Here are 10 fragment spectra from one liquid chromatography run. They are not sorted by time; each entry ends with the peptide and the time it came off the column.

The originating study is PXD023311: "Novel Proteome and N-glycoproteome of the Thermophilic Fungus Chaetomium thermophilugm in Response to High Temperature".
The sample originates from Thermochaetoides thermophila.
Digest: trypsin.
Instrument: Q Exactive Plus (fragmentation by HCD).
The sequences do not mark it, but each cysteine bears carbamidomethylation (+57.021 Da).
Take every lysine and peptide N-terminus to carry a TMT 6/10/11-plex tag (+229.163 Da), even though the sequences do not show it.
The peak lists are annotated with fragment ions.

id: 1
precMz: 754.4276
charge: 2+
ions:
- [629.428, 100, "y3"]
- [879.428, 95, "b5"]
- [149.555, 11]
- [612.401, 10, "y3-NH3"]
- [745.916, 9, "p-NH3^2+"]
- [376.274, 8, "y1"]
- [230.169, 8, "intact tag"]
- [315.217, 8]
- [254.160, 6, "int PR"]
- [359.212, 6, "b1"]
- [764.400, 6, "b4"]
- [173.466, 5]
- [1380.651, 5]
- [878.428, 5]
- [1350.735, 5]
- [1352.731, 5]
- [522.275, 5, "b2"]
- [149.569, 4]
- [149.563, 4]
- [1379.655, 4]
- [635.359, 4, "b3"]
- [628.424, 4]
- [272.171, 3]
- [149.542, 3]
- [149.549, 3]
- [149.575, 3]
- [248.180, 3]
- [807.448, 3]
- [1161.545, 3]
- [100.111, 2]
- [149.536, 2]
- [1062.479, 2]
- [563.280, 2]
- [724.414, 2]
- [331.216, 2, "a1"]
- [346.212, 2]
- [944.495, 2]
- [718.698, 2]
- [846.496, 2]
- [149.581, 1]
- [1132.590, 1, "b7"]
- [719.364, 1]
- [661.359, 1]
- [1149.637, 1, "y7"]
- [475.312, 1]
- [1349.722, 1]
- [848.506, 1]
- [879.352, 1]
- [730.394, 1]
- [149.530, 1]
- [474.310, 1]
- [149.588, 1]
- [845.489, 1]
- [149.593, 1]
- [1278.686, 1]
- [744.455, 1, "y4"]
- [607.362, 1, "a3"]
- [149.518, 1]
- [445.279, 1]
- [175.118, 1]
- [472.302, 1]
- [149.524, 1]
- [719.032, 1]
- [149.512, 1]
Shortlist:
1) EYIEDPRK, secure
RT (min): 13.6

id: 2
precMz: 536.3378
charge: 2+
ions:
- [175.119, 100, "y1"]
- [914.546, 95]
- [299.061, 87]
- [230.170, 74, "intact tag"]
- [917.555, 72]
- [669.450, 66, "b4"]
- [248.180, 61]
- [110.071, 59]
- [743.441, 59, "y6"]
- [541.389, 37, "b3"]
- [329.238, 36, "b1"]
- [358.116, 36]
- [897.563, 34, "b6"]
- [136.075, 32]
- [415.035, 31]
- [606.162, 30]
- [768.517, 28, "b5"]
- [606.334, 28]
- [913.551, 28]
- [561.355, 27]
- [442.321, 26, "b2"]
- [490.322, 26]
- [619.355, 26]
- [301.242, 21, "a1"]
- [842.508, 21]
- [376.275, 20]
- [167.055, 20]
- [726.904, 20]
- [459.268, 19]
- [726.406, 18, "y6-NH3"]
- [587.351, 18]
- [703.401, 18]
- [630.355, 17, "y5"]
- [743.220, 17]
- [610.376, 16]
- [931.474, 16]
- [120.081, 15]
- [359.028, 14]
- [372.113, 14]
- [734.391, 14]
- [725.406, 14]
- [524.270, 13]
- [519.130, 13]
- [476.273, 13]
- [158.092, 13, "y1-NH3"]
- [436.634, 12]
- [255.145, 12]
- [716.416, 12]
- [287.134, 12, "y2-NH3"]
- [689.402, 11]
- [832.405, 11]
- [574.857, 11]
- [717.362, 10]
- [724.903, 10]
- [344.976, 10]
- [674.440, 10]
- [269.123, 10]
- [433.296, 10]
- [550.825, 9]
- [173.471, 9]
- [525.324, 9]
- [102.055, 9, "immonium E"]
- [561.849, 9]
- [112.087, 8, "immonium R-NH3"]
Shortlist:
1) VLVQVER, secure
RT (min): 17.4

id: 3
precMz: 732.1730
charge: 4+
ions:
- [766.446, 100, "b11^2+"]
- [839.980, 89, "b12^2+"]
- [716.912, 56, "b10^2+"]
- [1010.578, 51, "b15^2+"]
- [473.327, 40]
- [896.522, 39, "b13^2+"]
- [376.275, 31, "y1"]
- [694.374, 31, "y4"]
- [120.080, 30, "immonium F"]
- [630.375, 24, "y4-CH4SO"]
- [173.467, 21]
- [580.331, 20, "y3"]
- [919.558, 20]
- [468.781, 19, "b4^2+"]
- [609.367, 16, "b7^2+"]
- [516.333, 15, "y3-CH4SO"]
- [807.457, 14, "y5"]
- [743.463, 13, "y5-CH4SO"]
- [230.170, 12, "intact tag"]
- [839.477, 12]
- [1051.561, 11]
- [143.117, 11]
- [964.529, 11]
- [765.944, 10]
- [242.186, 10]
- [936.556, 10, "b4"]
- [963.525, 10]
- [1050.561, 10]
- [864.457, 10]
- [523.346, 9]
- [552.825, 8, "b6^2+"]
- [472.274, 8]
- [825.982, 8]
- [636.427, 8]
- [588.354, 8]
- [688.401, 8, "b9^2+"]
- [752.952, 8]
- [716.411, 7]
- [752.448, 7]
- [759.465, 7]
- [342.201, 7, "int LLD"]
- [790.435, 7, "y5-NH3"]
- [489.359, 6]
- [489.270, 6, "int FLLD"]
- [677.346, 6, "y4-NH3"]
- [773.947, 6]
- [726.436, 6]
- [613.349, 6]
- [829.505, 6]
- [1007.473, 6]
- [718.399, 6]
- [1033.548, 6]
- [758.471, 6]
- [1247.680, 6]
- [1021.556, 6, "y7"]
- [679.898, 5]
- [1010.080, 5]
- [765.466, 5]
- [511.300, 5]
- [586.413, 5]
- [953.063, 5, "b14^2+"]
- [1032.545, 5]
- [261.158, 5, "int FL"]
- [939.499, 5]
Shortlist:
1) SFKDPAIGTGVFLLDVLNGM(ox)K, secure
RT (min): 35.4

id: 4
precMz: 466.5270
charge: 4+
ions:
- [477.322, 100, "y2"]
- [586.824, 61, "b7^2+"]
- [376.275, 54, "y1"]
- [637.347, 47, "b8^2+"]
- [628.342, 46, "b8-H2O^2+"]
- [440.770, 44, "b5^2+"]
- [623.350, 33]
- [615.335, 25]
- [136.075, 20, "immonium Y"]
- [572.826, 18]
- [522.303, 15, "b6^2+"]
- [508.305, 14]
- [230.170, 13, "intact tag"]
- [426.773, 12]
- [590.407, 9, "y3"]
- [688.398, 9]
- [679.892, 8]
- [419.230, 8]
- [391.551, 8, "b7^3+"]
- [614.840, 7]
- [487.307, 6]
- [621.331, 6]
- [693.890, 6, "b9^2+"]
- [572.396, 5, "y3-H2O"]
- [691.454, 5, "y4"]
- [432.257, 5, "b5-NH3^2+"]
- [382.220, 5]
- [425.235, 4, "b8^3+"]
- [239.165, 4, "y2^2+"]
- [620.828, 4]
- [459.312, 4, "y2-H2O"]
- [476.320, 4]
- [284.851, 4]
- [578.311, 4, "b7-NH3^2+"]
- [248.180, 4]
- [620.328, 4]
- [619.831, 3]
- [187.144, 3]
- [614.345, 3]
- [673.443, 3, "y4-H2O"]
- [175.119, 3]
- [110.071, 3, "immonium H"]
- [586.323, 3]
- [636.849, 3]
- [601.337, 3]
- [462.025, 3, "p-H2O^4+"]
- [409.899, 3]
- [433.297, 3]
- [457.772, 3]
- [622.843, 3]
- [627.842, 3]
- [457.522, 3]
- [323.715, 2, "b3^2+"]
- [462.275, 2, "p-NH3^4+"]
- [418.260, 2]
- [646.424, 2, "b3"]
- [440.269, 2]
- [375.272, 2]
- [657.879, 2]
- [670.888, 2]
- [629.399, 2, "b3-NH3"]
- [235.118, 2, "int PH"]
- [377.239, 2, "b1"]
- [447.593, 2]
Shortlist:
1) FLRPHYETLTK, secure
RT (min): 17.5

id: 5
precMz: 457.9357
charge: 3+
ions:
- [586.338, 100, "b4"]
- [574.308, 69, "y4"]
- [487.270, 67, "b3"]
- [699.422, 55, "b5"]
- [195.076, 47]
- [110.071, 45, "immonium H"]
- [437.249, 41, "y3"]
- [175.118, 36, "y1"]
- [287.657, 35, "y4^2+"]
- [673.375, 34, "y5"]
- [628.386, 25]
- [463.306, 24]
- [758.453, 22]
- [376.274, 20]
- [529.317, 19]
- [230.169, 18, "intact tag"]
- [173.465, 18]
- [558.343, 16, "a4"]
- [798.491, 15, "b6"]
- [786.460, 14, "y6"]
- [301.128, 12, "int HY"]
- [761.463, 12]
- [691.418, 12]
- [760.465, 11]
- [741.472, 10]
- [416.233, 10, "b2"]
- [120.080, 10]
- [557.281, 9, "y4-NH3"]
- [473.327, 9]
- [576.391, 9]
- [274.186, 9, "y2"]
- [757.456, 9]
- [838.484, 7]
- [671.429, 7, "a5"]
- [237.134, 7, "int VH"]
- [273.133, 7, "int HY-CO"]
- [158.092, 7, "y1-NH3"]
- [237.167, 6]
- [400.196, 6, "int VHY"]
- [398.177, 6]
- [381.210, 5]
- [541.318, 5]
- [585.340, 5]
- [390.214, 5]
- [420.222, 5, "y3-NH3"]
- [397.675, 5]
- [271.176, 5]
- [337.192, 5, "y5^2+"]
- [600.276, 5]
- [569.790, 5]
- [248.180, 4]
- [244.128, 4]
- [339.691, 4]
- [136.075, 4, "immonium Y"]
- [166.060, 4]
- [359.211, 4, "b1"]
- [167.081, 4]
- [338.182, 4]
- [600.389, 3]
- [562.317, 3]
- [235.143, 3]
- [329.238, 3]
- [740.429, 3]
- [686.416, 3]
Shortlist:
1) EGAVLVHYVR, secure
RT (min): 16.9

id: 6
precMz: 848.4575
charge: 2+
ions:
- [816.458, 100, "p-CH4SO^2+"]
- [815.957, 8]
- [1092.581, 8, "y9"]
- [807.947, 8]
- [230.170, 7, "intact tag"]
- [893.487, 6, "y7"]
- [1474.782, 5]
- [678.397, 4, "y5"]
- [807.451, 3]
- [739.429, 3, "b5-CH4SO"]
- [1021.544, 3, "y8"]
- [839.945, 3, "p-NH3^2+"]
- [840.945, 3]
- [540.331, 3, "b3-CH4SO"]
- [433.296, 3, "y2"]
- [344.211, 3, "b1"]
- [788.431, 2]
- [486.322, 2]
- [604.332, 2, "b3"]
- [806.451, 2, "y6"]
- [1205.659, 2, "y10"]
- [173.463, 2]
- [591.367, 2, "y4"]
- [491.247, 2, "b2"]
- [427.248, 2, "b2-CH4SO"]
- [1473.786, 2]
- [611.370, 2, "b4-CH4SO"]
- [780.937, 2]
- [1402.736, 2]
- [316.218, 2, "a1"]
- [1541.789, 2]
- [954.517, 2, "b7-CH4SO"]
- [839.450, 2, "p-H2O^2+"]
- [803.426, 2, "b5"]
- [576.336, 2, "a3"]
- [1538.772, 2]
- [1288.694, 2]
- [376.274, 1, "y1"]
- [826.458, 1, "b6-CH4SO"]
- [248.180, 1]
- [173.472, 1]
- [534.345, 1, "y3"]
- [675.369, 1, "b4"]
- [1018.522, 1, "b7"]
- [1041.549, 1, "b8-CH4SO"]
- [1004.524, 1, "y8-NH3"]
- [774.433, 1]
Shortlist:
1) NM(ox)IAQSQSGTGK, secure
RT (min): 9.7

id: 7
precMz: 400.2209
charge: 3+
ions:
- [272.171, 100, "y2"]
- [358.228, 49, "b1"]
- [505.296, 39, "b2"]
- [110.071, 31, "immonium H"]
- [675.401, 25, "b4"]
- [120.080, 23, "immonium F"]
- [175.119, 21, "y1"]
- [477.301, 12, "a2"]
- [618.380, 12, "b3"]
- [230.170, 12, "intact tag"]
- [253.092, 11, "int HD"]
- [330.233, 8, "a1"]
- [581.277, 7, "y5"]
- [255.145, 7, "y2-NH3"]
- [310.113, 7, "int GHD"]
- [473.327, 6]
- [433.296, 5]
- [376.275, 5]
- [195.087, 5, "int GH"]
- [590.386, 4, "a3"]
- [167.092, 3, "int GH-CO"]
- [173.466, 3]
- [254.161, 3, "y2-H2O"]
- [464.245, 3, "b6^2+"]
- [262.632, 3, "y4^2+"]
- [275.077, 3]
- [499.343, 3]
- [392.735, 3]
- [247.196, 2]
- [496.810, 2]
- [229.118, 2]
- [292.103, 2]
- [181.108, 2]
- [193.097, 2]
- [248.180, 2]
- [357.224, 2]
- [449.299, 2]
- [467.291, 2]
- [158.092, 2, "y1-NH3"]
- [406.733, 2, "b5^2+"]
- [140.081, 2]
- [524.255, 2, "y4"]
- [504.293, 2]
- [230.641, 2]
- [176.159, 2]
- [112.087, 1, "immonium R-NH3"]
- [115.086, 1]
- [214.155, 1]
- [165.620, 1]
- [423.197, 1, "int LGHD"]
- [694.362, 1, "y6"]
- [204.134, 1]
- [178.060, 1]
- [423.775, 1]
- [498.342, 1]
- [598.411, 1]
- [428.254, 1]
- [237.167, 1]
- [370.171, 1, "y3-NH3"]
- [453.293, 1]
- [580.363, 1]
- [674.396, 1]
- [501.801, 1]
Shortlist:
1) QFLGHDPR, secure
RT (min): 12.3

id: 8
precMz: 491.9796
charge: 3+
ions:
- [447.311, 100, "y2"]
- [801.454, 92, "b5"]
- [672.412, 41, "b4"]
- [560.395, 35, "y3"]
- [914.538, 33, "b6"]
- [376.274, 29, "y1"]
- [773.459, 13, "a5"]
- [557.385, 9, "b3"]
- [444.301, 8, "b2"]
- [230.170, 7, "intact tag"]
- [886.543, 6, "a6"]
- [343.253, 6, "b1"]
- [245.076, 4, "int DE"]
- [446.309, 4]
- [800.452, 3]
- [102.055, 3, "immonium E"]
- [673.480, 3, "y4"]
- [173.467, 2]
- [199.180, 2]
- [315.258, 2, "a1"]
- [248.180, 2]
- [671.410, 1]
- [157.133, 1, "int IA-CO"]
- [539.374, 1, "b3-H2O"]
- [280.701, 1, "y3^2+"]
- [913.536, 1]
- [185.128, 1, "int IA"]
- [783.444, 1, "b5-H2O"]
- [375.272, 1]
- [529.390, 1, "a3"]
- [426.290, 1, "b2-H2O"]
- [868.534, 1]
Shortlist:
1) ITLDELIAK, secure
RT (min): 32.2

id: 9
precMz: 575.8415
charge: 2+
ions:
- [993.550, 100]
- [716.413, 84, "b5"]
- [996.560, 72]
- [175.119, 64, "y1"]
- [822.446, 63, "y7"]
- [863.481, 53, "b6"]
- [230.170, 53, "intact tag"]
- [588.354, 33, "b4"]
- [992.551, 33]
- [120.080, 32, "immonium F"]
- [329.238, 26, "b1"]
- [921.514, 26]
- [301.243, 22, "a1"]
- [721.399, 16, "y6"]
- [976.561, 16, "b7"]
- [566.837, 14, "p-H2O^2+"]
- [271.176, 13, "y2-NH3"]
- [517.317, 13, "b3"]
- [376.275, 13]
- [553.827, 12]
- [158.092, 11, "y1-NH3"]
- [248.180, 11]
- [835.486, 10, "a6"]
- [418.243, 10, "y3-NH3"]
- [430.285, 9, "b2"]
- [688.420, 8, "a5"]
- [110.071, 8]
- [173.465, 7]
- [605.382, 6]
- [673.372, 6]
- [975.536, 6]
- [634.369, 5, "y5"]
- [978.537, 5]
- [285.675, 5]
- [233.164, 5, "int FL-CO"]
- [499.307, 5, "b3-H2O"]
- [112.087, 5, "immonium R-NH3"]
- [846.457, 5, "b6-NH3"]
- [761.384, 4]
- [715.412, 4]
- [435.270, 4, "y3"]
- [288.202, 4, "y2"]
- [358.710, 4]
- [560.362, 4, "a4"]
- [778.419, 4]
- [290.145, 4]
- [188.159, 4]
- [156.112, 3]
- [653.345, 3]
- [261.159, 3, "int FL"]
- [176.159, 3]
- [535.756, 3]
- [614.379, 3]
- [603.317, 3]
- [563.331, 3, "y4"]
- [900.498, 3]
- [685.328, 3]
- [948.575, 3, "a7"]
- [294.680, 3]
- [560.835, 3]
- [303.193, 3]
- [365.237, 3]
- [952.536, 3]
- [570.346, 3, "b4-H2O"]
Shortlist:
1) VTSAQFLR, secure
RT (min): 19.3

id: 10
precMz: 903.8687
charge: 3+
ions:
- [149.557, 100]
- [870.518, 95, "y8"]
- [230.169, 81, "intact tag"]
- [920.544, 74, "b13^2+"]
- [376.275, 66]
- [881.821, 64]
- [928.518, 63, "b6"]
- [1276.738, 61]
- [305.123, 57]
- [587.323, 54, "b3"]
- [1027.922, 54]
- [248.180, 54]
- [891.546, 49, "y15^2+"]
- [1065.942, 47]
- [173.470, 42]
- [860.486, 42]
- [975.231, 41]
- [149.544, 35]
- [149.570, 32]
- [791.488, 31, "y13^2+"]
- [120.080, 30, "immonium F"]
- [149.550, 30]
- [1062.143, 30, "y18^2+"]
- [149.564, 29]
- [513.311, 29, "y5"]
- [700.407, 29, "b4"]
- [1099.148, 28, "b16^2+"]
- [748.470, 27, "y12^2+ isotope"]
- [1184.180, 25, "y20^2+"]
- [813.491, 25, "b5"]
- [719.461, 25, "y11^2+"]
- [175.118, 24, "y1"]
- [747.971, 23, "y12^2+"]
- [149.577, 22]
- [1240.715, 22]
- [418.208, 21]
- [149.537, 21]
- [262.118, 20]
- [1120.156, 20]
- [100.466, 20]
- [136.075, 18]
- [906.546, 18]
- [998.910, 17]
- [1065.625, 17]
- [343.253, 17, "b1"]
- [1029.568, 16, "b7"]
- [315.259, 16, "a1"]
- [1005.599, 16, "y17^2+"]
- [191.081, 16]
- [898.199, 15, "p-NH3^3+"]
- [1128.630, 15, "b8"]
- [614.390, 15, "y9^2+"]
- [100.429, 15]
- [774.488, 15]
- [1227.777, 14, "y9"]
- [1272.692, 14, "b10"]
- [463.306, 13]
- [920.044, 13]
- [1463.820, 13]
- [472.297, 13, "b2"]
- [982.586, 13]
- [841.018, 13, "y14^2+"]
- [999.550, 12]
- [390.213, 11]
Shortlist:
1) IEDLLDTVSGPIKPFLPAIGR, secure
RT (min): 35.4